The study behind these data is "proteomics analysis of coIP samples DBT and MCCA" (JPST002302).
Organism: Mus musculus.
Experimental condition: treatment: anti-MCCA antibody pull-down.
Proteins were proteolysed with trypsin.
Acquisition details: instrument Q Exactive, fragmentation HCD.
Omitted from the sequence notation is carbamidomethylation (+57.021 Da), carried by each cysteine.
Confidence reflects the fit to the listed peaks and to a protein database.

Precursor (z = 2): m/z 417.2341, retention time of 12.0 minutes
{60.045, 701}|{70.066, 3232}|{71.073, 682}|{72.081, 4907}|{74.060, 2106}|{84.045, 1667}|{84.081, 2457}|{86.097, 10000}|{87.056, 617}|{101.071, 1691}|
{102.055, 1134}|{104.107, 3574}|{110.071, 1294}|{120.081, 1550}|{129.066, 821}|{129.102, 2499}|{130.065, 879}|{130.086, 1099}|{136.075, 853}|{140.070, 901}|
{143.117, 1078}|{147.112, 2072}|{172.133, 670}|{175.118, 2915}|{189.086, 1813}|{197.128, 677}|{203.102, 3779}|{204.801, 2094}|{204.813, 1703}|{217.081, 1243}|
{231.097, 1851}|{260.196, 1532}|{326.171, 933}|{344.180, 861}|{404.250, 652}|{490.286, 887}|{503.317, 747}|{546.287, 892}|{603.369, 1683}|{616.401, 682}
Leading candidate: TELTELK 0.95
Modifications: none | Theoretical neutral mass: 832.4542 Da | Intensity explained: 48% | Cleavages seen: 4 of 6 | Source protein: Keratin, type I cytoskeletal 28 (Krt28, A6BLY7) | Residues: 302-308 | Precursor neutral mass: 832.454 Da | Order taken from the database: T1-E2, T4-E5
Fragment annotation: 74.060 [a1] | 84.045 [imm E-H2O] | 84.081 [imm K-NH3] | 86.097 [imm L/I] | 102.055 [imm E] | 129.102 [y1-H2O] | 130.086 [y1-NH3] | 147.112 [y1] | 203.102 [a2] | 231.097 [b2] | 260.196 [y2] | 326.171 [b3-H2O] | 344.180 [b3] | 490.286 [y4] | 603.369 [y5]